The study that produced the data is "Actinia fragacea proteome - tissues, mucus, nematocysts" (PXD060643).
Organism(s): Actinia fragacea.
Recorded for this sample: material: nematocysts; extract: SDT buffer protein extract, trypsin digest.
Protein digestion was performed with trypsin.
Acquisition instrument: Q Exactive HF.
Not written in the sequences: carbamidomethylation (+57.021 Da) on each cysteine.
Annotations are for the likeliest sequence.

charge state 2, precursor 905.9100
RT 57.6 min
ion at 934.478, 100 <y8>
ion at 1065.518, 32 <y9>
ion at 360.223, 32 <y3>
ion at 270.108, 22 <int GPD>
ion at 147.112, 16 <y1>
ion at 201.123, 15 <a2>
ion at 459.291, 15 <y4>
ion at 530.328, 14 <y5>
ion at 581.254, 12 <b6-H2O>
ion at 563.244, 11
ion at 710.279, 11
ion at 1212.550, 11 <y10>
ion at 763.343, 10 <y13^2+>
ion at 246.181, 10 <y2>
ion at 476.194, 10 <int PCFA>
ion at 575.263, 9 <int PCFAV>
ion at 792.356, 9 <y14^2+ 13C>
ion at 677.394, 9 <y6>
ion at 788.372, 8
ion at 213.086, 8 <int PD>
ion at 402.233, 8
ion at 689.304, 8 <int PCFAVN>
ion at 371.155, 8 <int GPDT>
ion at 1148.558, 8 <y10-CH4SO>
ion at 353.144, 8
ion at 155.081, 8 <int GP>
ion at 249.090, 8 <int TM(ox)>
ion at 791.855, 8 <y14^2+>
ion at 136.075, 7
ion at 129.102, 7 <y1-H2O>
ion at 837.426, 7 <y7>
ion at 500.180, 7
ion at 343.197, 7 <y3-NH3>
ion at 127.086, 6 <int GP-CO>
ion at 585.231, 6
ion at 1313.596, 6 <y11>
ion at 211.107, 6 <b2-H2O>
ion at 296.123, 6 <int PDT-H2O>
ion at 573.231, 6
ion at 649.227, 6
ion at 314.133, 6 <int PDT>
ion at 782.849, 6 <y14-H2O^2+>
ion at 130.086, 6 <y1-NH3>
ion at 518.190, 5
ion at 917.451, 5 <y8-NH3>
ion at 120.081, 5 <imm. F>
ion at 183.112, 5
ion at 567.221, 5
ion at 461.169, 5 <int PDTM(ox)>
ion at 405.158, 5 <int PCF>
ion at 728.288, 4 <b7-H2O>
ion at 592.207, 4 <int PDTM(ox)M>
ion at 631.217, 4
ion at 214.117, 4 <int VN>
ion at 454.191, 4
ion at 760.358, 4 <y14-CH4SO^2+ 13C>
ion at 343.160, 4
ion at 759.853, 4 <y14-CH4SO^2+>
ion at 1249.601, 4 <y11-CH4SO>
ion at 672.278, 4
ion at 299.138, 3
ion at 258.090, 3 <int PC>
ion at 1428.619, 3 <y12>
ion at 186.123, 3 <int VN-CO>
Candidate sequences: {"EVGPDTM(ox)MPCFAVNVK": "firm, 99%"}
PTMs: oxidation on M7
Theoretical neutral mass: 1809.8100 Da
Bond coverage: 14 of 15
Observed mass: 1809.805 Da
Order not shown by the fragments: E1-V2